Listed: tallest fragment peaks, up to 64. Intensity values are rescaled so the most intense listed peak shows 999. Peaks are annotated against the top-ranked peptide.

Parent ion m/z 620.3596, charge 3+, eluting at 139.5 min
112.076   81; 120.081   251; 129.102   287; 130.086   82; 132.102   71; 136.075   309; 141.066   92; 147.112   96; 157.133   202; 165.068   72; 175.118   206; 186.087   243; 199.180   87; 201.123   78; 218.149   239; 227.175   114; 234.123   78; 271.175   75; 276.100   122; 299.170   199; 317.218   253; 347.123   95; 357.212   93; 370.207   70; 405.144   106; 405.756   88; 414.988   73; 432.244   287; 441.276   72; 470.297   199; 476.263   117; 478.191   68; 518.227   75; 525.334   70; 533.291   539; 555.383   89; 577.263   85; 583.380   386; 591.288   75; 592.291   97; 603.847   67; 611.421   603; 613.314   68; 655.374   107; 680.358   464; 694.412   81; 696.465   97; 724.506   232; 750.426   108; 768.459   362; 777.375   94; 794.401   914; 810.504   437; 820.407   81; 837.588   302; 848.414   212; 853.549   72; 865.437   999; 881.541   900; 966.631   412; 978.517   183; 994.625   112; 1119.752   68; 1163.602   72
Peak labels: 147.112 is y1+ +K; 218.149 is y2+ +A; 317.218 is y3+ +V; 432.244 is y4+ +D; 533.291 is y5+ +T; 680.358 is y6+ +F; 794.401 is y7+ +N; 865.437 is y8+ +A; 978.517 is y9+ +I; 1163.602 is y12+ +GGA; 357.212 is b3+ +DKI; 470.297 is b4+ +L; 583.380 is b5+ +I; 696.465 is b6+ +I; 810.504 is b8+ +GG; 405.756 is b8++; 881.541 is b9+ +A; 441.276 is b9++; 994.625 is b10+ +I; 129.102 is y1-H2O+; 130.086 is y1-NH3+; 201.123 is y2-NH3+; 777.375 is y7-NH3+; 848.414 is y8-NH3+; 655.374 is b13-NH3++; 555.383 is a5+; 853.549 is a9+; 966.631 is a10+; 186.087 is int. AN; 199.180 is int. IL-CO; 227.175 is int. IL; 299.170 is int. IAN; 370.207 is int. AIAN; 478.191 is int. NFTD; 120.081 is immonium F
Candidates:
1. DKILIIGGAIANFTDVAK	99%
Modifications: none
Share of listed intensity explained: 69%
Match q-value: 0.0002
Precursor neutral mass: 1858.057 Da
Stretches of unproven order: D1-I3

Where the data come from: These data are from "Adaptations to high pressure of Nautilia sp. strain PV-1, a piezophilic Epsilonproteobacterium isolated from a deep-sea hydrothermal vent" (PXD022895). Biological source: Nautilia sp. PV-1. Recorded for this sample: strain: PV-1; material: cells; genome: NZ_CP026530. Digestion was done with trypsin. Acquired on Q Exactive HF.